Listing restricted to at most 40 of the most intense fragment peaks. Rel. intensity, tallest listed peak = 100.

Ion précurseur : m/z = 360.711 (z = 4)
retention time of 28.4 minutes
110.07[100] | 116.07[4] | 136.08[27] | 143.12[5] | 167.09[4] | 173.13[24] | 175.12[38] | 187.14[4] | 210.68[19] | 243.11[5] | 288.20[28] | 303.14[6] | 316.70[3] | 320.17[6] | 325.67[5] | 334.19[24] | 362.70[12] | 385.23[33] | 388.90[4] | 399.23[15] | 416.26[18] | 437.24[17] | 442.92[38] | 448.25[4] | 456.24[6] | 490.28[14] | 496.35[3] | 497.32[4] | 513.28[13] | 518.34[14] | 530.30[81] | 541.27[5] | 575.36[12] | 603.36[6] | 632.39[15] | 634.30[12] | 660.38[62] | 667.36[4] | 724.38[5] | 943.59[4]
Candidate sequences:
1. LYRLGLGHNQIR	almost certain
Mods: none | Molecular formula: C64H106N22O16 | Calculated mass: 1438.8157 Da | Explained intensity: 62% | Order not shown by the fragments: Y2-G5
Fragment matches:
imm. H	110.07
y4	530.30
y11^3	442.92
y1	175.12
y2	288.20
imm. Y	136.08
y5^2	334.19
y3	416.26
int. YRLG	490.28
y4-NH3	513.28
y6^2	362.70
a5	575.36
int. YR	320.17
b5	603.36
y5-NH3^2	325.67
int. NQ	243.11
y6	724.38
y5	667.36

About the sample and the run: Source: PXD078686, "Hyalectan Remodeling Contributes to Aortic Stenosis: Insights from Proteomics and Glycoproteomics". The sample was taken from Homo sapiens. The sample: material: aortic valve leaflet; extract: 4 M guanidine hydrochloride extract (core matrisome), deglycosylated. The protease here was trypsin. The spectra come from Q Exactive HF, and fragmentation was by HCD.